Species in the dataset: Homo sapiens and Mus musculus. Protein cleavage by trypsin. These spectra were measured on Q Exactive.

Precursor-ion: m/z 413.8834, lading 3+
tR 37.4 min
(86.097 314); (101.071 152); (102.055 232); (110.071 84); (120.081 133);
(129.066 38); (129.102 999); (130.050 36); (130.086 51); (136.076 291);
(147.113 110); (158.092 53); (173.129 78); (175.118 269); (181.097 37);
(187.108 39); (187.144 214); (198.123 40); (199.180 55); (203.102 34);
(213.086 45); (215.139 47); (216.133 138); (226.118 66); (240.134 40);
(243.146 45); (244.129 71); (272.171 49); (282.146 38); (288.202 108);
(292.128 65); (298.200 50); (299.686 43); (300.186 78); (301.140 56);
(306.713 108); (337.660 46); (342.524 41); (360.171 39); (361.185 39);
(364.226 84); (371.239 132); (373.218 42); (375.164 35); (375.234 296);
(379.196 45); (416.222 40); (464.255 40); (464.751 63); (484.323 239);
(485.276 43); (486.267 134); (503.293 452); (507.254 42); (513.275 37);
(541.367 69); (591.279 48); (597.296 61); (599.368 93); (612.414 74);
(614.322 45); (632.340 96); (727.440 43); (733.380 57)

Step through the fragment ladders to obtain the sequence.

From precursor m/z 413.8834 and charge 3+, the neutral mass comes to 1238.628 Da.

y ladder, starting at 19.018 for water plus a proton, read from the C-terminus:
y1 175.118: +156.100 = R
y2 288.202: +113.084 = L/I
y3 375.234: +87.032 = S
y4 503.293: +128.059 = Q
y5 632.340: +129.047 = E
y6 733.380: +101.040 = T
Subtract the last y ion from the whole peptide (MH+): 506.26 = unidentified residues

The b series is read from the N-terminus and starts from a proton (1.007):
b2 216.133: +215.126 = a gap that fits K + S (order open)
b3 379.196: +163.063 = Y
b4 507.254: +128.058 = Q

What the steps support is <215.126>YQTEQSLR; they leave the rest open. Mass does not tell L from I, so L stands for either.

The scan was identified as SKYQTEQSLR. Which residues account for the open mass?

The gap of 215.126 is SK, calculated 215.127.
Peptide mass: 1238.626 Da (calculated).

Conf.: 98%
Matched peaks: 86.097 [imm L/I]; 101.071 [imm Q]; 102.055 [imm E]; 136.076 [imm Y]; 158.092 [y(1)-NH3]; 175.118 [y(1)]; 181.097 [b(3)-H2O++]; 198.123 [b(2)-H2O]; 216.133 [b(2)]; 243.146 [y(4)-H2O++]; 288.202 [y(2)]; 360.171 [b(6)-H2O++]; 361.185 [b(3)-H2O]; 375.234 [y(3)]; 379.196 [b(3)]; 485.276 [y(4)-H2O]; 486.267 [y(4)-NH3]; 503.293 [y(4)]; 507.254 [b(4)]; 591.279 [b(5)-NH3]; 614.322 [y(5)-H2O]; 632.340 [y(5)]; 733.380 [y(6)]